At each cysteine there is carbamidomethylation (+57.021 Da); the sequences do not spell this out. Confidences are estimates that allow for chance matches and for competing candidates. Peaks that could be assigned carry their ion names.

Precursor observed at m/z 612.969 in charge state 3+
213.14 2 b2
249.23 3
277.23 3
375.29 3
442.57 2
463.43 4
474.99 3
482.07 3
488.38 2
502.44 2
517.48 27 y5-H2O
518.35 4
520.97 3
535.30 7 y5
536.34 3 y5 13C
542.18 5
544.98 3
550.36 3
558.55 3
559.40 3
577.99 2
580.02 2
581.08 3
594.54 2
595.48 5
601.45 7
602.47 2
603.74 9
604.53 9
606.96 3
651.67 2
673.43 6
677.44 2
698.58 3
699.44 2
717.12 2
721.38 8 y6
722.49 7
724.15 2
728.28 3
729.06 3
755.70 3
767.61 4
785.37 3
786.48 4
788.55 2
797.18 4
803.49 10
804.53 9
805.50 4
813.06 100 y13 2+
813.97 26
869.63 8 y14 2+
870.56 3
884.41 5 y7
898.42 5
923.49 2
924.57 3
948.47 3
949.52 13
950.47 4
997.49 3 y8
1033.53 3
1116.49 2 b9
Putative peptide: VINNDHFLYWGETTK, probability 0.99
Modified residues: none
Elemental formula: C85H121N21O25
Calculated mass: 1835.8842 Da
Share of listed intensity explained: 42%
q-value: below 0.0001
Source protein: Rho GTPase-activating protein 5 (CGI_10028030, K1S493)
Taxon: Magallana gigas
Measured neutral mass: 1835.885 Da

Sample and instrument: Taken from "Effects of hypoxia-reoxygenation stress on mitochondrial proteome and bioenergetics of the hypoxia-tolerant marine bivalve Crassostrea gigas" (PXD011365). The sample was prepared from Magallana gigas. Sample conditions: material: gill mitochondria; extract: phosphoprotein-enriched mitochondrial proteins. Peptides were produced with trypsin as the protease. Fragment tolerance: 0.5 m/z.